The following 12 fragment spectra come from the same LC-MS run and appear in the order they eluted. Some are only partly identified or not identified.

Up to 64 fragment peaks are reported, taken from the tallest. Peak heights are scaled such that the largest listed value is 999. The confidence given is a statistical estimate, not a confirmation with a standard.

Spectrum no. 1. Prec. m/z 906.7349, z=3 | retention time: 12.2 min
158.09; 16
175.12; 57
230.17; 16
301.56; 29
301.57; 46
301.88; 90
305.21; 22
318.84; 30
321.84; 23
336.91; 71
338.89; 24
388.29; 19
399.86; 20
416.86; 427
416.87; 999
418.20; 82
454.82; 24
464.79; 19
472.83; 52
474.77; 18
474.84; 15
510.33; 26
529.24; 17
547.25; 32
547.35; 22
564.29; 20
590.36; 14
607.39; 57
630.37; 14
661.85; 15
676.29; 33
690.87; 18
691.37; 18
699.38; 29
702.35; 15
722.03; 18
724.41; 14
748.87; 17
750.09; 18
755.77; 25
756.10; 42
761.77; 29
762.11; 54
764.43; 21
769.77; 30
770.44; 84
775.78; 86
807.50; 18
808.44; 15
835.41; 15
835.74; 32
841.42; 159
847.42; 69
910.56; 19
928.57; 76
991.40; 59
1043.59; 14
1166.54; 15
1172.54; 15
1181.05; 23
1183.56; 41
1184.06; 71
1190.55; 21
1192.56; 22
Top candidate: (+304.21)-RK(+304.21)GS(+79.97)GS(+79.97)EQEGEEEEGGER (confidence 90%)
Molecular formula: C90[13C]14H172N28[15N]4O48P2
Stretches of unproven order: R1-E9, G10-E12, G15-E17
Peak assignments: 175.12 = y1 +R, 418.20 = y4 +GGE, 547.25 = y5 +E, 676.29 = y6 +E, 991.40 = y9 +GEE, 158.09 = y1-NH3, 529.24 = y5-H2O, 510.33 = b4-H3PO4^2, 305.21 = cleaved tag

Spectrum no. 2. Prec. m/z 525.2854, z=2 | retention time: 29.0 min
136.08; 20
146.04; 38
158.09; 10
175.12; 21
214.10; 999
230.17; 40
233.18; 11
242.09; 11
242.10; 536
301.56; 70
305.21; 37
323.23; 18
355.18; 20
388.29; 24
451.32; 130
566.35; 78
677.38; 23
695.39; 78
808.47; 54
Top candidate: no reliable match

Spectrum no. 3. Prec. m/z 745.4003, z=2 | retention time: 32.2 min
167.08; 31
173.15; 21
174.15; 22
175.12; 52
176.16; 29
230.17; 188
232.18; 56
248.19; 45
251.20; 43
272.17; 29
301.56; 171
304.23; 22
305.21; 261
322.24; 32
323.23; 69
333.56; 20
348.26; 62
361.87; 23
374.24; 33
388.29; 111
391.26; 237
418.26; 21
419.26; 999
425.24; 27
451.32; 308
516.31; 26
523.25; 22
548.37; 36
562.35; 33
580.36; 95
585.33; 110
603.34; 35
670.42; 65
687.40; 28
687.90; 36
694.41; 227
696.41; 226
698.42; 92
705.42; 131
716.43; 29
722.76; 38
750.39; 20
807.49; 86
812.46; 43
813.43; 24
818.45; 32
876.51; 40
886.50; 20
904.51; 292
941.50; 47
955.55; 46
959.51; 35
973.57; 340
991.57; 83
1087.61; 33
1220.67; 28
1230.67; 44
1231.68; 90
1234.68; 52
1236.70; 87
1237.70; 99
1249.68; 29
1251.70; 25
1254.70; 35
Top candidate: (+304.21)-NPS(+79.97)INEK(+304.21) (confidence 95%)
Molecular formula: C49[13C]14H107N12[15N]4O22P
Stretches of unproven order: none
Peak assignments: 451.32 = y1 +K(+304.21), 580.36 = y2 +E, 694.41 = y3 +N, 807.49 = y4 +I, 419.26 = b1 +(+304.21)-N, 516.31 = b2 +P, 562.35 = y2-H2O, 876.51 = y5-H3PO4, 973.57 = y6-H3PO4, 585.33 = b3-H3PO4, 698.42 = b4-H3PO4, 812.46 = b5-H3PO4, 941.50 = b6-H3PO4, 391.26 = a1, 696.41 = prec-H3PO4^2, 305.21 = cleaved tag

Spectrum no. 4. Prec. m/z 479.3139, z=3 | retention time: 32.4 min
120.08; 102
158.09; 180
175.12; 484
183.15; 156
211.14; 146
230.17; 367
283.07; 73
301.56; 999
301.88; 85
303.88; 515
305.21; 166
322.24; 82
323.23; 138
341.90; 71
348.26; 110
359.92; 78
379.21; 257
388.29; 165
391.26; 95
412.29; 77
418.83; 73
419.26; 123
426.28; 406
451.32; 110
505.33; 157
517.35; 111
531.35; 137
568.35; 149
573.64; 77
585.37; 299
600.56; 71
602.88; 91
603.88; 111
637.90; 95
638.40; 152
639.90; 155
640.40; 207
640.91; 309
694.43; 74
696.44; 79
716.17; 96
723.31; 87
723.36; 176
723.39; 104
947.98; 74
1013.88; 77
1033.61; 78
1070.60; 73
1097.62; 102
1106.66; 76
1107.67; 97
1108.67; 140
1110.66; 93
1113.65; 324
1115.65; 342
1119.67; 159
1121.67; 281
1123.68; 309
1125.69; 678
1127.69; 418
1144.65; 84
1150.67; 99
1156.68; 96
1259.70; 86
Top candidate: (+304.21)-NK(+304.21)PLISR (confidence 50%)
Peak assignments: 175.12 = y1 +R, 585.37 = y5, 419.26 = b1 +(+304.21)-N, 426.28 = b2^2 +K(+304.21), 531.35 = b4^2 +PL, 158.09 = y1-NH3, 568.35 = y5-NH3, 391.26 = a1, 305.21 = cleaved tag

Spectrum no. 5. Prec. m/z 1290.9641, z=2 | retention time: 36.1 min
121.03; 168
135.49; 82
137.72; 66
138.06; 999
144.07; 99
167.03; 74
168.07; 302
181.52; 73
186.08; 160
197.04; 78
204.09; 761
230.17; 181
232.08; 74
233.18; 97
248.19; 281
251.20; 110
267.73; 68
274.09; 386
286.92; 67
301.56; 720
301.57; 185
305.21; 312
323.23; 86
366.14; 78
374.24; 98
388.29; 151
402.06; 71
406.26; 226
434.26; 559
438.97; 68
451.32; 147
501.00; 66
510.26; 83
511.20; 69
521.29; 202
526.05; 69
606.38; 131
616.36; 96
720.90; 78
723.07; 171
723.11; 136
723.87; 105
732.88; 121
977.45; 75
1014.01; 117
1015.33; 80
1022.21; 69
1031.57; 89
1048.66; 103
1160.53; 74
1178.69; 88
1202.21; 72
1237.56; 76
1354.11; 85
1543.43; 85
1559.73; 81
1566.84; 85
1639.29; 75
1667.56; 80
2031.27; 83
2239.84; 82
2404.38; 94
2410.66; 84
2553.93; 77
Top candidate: unknown

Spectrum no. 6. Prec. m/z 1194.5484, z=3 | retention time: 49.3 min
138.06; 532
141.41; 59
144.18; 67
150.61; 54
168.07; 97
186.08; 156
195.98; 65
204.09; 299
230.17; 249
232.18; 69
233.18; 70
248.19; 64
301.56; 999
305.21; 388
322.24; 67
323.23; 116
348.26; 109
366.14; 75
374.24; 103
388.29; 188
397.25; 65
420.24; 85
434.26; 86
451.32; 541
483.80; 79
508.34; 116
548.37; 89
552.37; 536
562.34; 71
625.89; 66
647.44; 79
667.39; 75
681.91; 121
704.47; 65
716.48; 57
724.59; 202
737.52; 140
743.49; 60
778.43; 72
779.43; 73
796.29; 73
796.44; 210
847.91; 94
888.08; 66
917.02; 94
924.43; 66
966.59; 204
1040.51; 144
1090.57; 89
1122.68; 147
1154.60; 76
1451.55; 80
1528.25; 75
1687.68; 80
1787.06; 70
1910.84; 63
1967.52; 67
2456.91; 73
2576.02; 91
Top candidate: unknown

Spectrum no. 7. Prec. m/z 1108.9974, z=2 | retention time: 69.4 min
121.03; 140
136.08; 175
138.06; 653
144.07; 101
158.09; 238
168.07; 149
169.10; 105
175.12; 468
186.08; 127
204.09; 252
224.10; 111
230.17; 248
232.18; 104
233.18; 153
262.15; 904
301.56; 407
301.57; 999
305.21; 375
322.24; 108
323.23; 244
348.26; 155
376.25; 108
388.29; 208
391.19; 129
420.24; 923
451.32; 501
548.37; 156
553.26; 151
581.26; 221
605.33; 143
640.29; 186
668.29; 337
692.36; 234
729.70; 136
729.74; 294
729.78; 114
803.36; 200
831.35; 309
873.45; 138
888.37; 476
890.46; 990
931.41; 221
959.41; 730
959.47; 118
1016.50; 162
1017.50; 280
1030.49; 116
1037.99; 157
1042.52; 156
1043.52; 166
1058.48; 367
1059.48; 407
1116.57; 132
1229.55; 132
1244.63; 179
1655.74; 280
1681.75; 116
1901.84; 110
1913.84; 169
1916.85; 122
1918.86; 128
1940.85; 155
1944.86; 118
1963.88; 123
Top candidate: (+304.21)-MNGTLS(+79.97)AGAAAGY(+79.97)RQER (confidence 35%) or (+304.21)-MNGT(+79.97)LSAGAAAGY(+79.97)RQER (confidence 25%)
The doubt is over which residue is modified.
Peak assignments, assuming the first: 175.12 = y1 +R, 831.35 = y5, 888.37 = y6 +G, 959.41 = y7 +A, 1229.55 = y11, 1059.48 = b7, 1913.84 = b15, 158.09 = y1-NH3, 136.08 = immonium Y, 305.21 = cleaved tag

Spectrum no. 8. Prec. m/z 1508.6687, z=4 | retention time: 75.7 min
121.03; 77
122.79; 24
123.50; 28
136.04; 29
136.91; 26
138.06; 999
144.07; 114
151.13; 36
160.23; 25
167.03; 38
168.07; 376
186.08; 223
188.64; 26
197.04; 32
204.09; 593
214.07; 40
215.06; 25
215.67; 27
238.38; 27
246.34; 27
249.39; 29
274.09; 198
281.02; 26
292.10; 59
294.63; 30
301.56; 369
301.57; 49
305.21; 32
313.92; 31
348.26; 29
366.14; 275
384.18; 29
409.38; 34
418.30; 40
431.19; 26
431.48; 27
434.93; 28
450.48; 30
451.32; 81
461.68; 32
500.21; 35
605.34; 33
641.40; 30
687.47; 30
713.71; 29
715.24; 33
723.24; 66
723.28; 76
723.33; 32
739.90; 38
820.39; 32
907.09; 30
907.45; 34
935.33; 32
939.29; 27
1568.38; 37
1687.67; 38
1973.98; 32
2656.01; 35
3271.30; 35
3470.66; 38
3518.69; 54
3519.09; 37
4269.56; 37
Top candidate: unidentified

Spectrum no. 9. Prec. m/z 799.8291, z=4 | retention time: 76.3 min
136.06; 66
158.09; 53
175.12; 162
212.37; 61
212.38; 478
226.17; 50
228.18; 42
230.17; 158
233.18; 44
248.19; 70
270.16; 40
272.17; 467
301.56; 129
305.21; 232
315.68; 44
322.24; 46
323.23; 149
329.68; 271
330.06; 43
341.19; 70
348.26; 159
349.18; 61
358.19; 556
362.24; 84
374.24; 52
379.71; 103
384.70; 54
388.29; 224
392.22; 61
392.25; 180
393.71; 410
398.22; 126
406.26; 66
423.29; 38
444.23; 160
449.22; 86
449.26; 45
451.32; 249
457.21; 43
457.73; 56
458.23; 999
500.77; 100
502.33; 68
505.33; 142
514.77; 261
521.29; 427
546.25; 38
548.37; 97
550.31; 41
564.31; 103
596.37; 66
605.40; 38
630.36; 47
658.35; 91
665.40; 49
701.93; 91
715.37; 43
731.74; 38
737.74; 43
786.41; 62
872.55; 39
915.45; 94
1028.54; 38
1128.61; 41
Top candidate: no confident match

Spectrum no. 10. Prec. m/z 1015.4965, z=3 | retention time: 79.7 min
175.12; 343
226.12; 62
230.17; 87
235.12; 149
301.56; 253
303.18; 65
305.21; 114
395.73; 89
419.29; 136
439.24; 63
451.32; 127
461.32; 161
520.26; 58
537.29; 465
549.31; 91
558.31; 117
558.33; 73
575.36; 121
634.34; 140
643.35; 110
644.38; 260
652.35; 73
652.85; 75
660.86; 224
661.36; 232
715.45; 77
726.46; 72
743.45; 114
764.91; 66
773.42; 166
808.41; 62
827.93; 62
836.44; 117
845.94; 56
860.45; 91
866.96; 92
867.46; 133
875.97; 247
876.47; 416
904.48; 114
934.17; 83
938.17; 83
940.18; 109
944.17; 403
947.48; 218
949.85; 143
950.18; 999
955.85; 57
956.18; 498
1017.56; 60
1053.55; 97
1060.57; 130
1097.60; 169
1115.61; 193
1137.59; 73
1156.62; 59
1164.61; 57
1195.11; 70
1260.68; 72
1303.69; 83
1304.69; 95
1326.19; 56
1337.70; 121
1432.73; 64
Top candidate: not identified

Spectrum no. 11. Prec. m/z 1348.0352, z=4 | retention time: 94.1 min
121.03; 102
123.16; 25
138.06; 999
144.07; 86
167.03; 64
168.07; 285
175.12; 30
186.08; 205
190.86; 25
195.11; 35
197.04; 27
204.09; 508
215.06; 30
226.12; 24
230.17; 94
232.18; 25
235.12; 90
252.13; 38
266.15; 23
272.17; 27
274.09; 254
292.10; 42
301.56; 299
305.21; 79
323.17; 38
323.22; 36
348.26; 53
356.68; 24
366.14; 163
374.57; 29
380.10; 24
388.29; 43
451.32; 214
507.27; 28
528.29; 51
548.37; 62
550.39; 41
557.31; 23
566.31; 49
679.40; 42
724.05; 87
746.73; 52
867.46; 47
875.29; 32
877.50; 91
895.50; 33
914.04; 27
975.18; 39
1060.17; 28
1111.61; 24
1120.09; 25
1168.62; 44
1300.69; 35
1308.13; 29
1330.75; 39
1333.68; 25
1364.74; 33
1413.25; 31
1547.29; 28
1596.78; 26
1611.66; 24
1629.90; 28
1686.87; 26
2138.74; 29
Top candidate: unidentified

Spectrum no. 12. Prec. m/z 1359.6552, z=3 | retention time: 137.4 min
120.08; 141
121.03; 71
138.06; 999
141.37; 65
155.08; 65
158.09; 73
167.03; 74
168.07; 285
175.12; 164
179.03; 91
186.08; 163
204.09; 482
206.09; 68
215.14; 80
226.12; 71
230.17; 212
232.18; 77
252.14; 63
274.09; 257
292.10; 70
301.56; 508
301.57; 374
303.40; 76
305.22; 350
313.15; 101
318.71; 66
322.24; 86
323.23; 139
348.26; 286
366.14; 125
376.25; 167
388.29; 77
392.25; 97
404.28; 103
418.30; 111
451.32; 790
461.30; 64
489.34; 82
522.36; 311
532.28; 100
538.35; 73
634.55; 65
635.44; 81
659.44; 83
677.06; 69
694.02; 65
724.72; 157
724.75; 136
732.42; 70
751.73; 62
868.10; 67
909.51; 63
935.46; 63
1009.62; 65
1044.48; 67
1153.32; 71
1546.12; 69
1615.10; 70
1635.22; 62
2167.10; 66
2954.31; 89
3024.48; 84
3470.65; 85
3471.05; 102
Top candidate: unidentified

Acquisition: The sample was taken from Mus musculus. Sample conditions: material: brain. Digestion of the proteins employed trypsin. The measurements used Q Exactive HF as the mass spectrometer and HCD for fragmentation.